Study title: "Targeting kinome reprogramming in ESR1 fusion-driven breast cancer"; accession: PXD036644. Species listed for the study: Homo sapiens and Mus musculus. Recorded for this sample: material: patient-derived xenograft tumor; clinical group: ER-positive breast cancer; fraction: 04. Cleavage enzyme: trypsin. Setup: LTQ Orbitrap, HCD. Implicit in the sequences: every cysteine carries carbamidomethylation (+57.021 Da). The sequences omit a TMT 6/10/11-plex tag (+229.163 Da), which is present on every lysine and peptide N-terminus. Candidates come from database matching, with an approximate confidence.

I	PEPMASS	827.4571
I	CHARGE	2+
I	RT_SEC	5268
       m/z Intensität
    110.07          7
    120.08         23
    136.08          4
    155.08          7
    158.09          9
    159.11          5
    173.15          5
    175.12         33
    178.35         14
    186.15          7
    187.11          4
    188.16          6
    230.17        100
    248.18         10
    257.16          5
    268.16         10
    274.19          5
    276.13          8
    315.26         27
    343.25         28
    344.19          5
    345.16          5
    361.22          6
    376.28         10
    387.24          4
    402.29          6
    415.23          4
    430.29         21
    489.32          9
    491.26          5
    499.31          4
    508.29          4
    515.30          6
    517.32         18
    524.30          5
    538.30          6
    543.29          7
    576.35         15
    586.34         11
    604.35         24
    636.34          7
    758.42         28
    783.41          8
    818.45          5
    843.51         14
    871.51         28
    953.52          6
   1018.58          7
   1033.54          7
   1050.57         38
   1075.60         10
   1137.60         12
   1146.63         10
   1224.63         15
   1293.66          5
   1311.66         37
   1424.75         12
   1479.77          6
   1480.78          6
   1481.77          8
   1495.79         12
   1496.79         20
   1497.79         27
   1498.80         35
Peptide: LSSSPGLFGAFSVR - high, 99%
PTMs: only the fixed ones
Chemical formula: C73[13C]4H121N18[15N]O21
Matched intensity: 75%
Cleavages seen: 13 of 13
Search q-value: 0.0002
Order not fixed by the main ion series: none
Peaks accounted for:
mz,ion
120.08,immonium F
155.08,internal PG
158.09,y1-NH3
159.11,internal SV-CO
175.12,y1
187.11,internal SV
230.17,tag ion
257.16,y2-NH3
268.16,internal PGL
274.19,y2
276.13,internal FGA
315.26,a1
343.25,b1
344.19,y3-NH3
361.22,y3
402.29,a2
415.23,internal PGLF
430.29,b2
489.32,a3
491.26,y4-NH3
499.31,b3-H2O
508.29,y4
517.32,b3
543.29,internal PGLFGA
576.35,a4
586.34,b4-H2O
604.35,b4
636.34,y6
758.42,b6
783.41,y7
818.45,parent-H2O²⁺
843.51,a7
871.51,b7
953.52,y9
1018.58,b8
1033.54,y10-NH3
1050.57,y10
1075.60,b9
1137.60,y11
1146.63,b10
1224.63,y12
1293.66,y13-H2O
1311.66,y13